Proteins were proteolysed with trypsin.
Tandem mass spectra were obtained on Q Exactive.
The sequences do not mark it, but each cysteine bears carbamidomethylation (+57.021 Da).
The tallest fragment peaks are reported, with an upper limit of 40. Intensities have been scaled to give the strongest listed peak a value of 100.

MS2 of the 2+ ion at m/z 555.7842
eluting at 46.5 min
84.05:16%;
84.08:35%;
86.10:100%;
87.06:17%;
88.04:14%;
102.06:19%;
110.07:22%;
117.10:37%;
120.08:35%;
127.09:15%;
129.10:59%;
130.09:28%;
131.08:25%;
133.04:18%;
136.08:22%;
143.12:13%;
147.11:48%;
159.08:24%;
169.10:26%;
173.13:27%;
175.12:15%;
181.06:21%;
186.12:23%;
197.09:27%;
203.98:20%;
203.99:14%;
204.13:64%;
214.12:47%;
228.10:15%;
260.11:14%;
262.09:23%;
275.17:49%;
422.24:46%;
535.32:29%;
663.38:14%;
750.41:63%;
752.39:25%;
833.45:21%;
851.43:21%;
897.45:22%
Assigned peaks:
147.11: y1 +K
204.13: y2 +G
275.17: y3 +A
422.24: y4 +F
535.32: y5 +L
663.38: y6 +Q
750.41: y7 +S
897.45: y8 +M[+15.9949]
214.12: b2 +VN
129.10: y1-H2O
130.09: y1-NH3
833.45: y8-CH4SO
197.09: b2-NH3
186.12: a2
262.09: internal NM[+15.9949]
84.05: imm Q-NH3
84.08: imm K-NH3
86.10: imm L/I
87.06: imm N
120.08: imm F
Shortlist:
1. VNM[+15.9949]SQLFAGK (very strong)
Modifications: oxidation on M3
Molecular formula: C48H79N13O15S
Calculated monoisotopic mass: 1109.5539 Da
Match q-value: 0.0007